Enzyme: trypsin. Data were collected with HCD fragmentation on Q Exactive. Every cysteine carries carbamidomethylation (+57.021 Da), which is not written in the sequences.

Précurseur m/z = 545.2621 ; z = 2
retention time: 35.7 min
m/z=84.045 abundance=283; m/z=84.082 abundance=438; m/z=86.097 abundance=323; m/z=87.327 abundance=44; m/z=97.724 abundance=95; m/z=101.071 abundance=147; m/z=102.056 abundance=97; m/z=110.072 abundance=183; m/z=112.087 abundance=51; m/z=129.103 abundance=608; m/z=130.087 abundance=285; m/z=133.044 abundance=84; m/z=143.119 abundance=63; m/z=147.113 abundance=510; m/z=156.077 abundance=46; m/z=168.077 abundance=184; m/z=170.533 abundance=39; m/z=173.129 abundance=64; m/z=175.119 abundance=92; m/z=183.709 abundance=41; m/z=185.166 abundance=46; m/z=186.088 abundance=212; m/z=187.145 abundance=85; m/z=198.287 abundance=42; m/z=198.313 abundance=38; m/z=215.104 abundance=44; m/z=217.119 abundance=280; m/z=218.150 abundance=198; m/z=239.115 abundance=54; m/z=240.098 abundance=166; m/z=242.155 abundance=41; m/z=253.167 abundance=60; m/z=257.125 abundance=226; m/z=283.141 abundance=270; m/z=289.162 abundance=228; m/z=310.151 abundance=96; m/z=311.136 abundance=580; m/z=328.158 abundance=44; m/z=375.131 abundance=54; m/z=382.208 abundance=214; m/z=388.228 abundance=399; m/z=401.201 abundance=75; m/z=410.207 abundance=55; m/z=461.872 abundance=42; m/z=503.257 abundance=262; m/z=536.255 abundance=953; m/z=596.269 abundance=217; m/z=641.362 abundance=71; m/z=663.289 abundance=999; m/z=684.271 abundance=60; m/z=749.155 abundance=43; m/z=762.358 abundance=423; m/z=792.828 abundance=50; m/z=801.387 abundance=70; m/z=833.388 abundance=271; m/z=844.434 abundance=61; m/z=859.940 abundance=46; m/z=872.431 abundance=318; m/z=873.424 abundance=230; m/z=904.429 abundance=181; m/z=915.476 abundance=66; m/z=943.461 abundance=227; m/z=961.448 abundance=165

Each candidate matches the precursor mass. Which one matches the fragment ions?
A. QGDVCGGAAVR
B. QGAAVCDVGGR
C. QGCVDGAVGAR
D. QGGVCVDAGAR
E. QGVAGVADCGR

QGAAVCDVGGR (B).

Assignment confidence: 99%
Ion assignments:
m/z 84.045: immonium Q-NH3
m/z 101.071: a1
m/z 112.087: immonium R-NH3
m/z 133.044: immonium C(cam)
m/z 168.077: b2-H2O
m/z 175.119: y1
m/z 186.088: b2
m/z 215.104: internal DV
m/z 239.115: b3-H2O
m/z 240.098: b3-NH3
m/z 257.125: b3
m/z 289.162: y3
m/z 310.151: b4-H2O
m/z 311.136: b4-NH3
m/z 328.158: b4
m/z 375.131: internal VCD
m/z 388.228: y4
m/z 410.207: b5-NH3
m/z 503.257: y5
m/z 536.255: precursor-H2O(2+)
m/z 663.289: y6
m/z 684.271: b7-H2O
m/z 762.358: y7
m/z 833.388: y8
m/z 904.429: y9
m/z 961.448: y10